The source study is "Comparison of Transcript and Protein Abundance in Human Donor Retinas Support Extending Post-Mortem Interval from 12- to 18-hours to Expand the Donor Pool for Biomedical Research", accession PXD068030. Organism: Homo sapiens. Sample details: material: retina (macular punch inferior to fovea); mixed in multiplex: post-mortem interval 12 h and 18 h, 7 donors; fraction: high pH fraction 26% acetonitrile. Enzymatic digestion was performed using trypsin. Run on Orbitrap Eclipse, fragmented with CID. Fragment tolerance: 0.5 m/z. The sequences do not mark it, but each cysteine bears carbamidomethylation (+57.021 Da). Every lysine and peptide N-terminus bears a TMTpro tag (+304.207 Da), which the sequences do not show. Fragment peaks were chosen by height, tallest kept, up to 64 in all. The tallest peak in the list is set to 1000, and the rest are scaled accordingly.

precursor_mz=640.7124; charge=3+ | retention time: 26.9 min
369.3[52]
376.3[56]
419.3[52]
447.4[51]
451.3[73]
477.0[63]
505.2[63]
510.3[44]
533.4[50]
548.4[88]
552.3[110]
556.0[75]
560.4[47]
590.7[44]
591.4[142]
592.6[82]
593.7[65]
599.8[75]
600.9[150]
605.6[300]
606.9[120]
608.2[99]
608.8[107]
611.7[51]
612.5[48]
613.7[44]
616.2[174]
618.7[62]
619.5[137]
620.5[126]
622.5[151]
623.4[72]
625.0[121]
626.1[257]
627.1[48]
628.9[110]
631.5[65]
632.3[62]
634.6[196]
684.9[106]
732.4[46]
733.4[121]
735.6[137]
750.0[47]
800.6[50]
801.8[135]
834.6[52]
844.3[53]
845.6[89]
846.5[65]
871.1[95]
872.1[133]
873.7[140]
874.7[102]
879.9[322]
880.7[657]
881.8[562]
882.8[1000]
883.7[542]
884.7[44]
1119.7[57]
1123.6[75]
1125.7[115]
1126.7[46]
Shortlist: {"KNTGTEETK": "90%"}
Modifications: only the fixed ones; Formula: C64[13C]21H145N15[15N]6O27; Calculated mass: 1919.1145 Da; Precursor mass error: +0.4 ppm; Cleavages seen: 4 of 8; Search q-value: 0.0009; Source protein: Guanylate cyclase soluble subunit beta-1 (GUCY1B1, Q02153); Neutral mass: 1919.115 Da
Peaks accounted for:
369.3[52] b1++
376.3[56] ?
419.3[52] ?
447.4[51] ?
451.3[73] y1
477.0[63] ?
505.2[63] ?
510.3[44] ?
533.4[50] ?
548.4[88] ?
552.3[110] y2
556.0[75] b5++
560.4[47] ?
590.7[44] ?
591.4[142] ?
592.6[82] ?
593.7[65] ?
599.8[75] ?
600.9[150] ?
605.6[300] ?
606.9[120] ?
608.2[99] ?
608.8[107] ?
611.7[51] ?
612.5[48] ?
613.7[44] ?
616.2[174] ?
618.7[62] ?
619.5[137] ?
620.5[126] ?
622.5[151] ?
623.4[72] ?
625.0[121] ?
626.1[257] ?
627.1[48] ?
628.9[110] ?
631.5[65] ?
632.3[62] ?
634.6[196] ?
684.9[106] b7++
732.4[46] ?
733.4[121] ?
735.6[137] b8++
750.0[47] ?
800.6[50] ?
801.8[135] ?
834.6[52] b2-NH3
844.3[53] ?
845.6[89] ?
846.5[65] ?
871.1[95] ?
872.1[133] ?
873.7[140] ?
874.7[102] ?
879.9[322] ?
880.7[657] ?
881.8[562] ?
882.8[1000] ?
883.7[542] ?
884.7[44] ?
1119.7[57] ?
1123.6[75] ?
1125.7[115] ?
1126.7[46] ?